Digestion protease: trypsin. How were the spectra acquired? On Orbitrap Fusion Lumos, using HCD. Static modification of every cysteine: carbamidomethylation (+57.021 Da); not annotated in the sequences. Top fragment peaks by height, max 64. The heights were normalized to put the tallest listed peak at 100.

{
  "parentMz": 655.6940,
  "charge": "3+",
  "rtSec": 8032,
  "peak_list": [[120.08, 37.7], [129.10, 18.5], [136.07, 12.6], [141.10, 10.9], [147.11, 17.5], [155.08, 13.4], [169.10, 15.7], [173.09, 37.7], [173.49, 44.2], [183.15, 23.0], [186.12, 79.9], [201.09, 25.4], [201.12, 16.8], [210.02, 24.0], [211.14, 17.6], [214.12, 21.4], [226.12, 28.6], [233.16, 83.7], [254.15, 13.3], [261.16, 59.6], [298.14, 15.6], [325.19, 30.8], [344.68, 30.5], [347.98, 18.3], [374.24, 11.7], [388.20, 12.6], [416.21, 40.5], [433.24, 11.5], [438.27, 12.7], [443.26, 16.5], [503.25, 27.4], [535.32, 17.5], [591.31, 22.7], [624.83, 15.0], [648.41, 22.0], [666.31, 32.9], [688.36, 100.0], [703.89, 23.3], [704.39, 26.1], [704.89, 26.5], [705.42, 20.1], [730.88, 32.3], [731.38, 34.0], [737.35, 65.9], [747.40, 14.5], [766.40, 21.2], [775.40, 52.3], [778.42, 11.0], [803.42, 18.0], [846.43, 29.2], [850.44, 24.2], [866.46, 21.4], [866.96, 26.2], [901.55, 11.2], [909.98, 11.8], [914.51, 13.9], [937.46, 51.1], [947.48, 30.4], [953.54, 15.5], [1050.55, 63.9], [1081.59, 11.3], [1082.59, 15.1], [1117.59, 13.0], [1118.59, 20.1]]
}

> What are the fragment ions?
[(129.10, "y1-18"), (147.11, "y1"), (173.09, "a2"), (201.09, "b2"), (298.14, "b3"), (325.19, "int PQV"), (344.68, "y8^2+"), (388.20, "y9^2+"), (416.21, "y5-17"), (433.24, "y5"), (438.27, "int LPQV"), (591.31, "y7"), (648.41, "int PLPQVL"), (688.36, "y8"), (775.40, "y9"), (846.43, "y10"), (947.48, "y11"), (1117.59, "y13")]

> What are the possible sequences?
AEPLPQVLGLTASPGTGGATK (almost certain, 99%)

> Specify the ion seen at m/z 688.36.
m/z 688.36 represents y8, namely the last 8 residues (PGTGGATK), charge 1+.